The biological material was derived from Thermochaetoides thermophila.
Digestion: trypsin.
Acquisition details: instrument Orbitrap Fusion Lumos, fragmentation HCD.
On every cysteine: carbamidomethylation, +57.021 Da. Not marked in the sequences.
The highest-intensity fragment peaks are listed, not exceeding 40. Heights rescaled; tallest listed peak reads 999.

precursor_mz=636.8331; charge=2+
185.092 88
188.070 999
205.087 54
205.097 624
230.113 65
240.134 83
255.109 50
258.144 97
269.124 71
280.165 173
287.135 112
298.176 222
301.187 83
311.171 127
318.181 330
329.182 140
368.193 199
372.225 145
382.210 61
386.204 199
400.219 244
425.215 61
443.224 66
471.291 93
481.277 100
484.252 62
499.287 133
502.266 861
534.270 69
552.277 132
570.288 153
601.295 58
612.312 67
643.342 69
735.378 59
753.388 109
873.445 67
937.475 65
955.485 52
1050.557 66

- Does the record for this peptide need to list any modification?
  No, nothing to report.

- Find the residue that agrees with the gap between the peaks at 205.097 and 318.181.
  Observed 113.084, residue mass 113.084, matched to leucine or isoleucine (L/I).

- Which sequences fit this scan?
  GISAAVGSQPSLW (99%)

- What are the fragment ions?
  m/z 185.092: int. PS
m/z 205.097: y1
m/z 230.113: int. SAA
m/z 240.134: b3-H2O
m/z 258.144: b3
m/z 280.165: int. PSL-H2O
m/z 298.176: int. PSL
m/z 301.187: a4
m/z 311.171: b4-H2O
m/z 318.181: y2
m/z 329.182: b4
m/z 372.225: a5
m/z 382.210: b5-H2O
m/z 400.219: b5
m/z 471.291: a6
m/z 481.277: b6-H2O
m/z 484.252: y4-H2O
m/z 499.287: b6
m/z 502.266: y4
m/z 612.312: y5-H2O
m/z 643.342: b8
m/z 753.388: b9-H2O
m/z 873.445: y8
m/z 937.475: b11-H2O
m/z 955.485: b11
m/z 1050.557: b12-H2O

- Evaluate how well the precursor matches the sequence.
  From the calculated m/z, 636.8328, an error of +0.5 ppm follows.

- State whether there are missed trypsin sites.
  Zero missed sites.